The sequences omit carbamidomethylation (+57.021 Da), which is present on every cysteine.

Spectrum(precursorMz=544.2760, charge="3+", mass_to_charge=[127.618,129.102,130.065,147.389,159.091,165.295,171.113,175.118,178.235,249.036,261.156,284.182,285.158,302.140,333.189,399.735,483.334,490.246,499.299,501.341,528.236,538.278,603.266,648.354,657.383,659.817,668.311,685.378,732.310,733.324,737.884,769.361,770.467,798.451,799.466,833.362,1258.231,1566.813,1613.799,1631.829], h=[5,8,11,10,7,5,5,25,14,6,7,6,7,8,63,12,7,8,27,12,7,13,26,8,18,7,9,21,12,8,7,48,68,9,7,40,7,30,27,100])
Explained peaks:
  175.118 y1 +R
  603.266 y5
  302.140 y5 2+
  732.310 y6 +E
  833.362 y7 +T
  499.299 b4
  685.378 b5 +W
  399.735 b6 2+ +L
  668.311 y6-CH4SO
  769.361 y7-CH4SO
  657.383 a5
  538.278 precursor-H2O 3+
  159.091 imm W
Candidates: {"RKVDWLTESM[+15.9949]HGR": "firm, 99%"}
Modified residues: oxidation on M10 | Calculated monoisotopic mass: 1629.8046 Da | Precursor error: +1.0 ppm | Bonds covered: 6 of 12 | Residues whose order the peaks leave open: R1-D4, S9-G12

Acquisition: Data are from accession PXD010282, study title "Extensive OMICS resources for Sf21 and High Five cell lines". Species listed for the study: Spodoptera frugiperda and Trichoplusia ni. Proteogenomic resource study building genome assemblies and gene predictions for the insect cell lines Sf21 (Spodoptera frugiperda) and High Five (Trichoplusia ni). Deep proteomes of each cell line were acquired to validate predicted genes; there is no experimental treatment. Sample details: strain: High Five; material: cells; extract: tryptic peptides, high pH reversed-phase prefractionated; method: MaxQuant Andromeda peak list, HCD FTMS. Proteolysis was carried out with trypsin. Fragments with a clear isotope pattern were recalculated as singly charged ions.